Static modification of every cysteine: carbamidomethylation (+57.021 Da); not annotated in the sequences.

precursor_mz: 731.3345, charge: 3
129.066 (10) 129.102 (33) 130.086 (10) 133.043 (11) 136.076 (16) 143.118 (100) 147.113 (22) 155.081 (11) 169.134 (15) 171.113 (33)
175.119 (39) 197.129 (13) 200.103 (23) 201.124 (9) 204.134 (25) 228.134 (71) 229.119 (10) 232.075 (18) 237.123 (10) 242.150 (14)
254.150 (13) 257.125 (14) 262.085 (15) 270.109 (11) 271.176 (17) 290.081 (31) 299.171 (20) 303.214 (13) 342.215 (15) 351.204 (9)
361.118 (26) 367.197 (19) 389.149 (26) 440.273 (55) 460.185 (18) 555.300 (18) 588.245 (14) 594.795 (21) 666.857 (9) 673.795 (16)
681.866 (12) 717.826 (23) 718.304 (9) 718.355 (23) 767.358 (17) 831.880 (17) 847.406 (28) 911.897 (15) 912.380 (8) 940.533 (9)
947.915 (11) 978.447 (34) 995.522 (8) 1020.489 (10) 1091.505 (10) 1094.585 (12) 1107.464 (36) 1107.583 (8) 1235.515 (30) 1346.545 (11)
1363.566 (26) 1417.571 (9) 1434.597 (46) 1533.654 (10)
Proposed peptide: GLGAACEVAQQEMEYDHKR - very high, 99%
Explained intensity: 58%; Bonds covered: 13 of 18; Organism: Homo sapiens; Precursor neutral mass: 2190.982 Da; Residues whose order the peaks leave open: G1-L2, A9-E12, E14-Y15
Assigned peaks:
ion	m/z
y1	175.119
y2	303.214
y3	440.273
y4	555.300
y6	847.406
y7	978.447
y11²⁺	717.826
y12²⁺	767.358
y13²⁺	831.880
y14²⁺	911.897
b2	171.113
b3	228.134
b4	299.171
y10-NH3²⁺	673.795
a2	143.118
a4	271.176
internal GA	129.066
internal AQ	200.103
internal EV-CO	201.124
internal EV	229.119
internal AC	232.075
internal LGA	242.150
internal QQ	257.125
internal CE-CO	262.085
internal CE	290.081
internal ACE	361.118
internal CEV	389.149
internal ACEV	460.185
C(cam) immonium	133.043
Y immonium	136.076

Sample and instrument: The biological source of the sample is Homo sapiens. Conditions of this sample: clinical group: histologically normal; time: fetal; material: liver; extract: basic reversed-phase peptide fractionation; method: basic reversed-phase fractionation, LTQ Orbitrap Elite; fraction: 16. Fragmentation | HCD.